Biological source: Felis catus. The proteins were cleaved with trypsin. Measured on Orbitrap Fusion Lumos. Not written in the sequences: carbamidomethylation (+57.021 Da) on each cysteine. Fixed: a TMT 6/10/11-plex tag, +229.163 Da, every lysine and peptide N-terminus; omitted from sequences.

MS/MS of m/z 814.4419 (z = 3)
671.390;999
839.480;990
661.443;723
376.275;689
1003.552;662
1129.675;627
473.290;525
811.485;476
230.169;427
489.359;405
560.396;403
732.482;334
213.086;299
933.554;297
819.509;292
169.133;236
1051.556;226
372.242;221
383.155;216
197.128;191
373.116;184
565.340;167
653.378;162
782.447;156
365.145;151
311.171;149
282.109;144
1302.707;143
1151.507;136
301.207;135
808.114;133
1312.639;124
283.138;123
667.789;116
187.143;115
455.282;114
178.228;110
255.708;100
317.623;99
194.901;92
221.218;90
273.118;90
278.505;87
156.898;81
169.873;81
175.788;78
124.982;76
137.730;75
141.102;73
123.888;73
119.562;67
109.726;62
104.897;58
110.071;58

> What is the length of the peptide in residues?
20 residues.

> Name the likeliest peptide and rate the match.
AATPTPAPDCTPVNSATALK [almost certain, 99%]

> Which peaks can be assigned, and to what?
376.275 → y1
489.359 → y2
560.396 → y3
661.443 → y4
732.482 → y5
819.509 → y6
933.554 → y7
1129.675 → y9
565.340 → y9++
301.207 → b1
372.242 → b2
473.290 → b3
671.390 → b5
839.480 → b7
1051.556 → b9
1312.639 → b11
455.282 → b3-H2O
653.378 → b5-H2O
811.485 → a7
169.133 → internal PV-CO
197.128 → internal PV
213.086 → internal PD
273.118 → internal NSA
311.171 → internal PVN
373.116 → internal PDC
230.169 → whole tag

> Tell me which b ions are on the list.
b1, b2, b3, b5, b7, b9 and b11.

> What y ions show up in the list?
y1, y2, y3, y4, y5, y6, y7 and y9.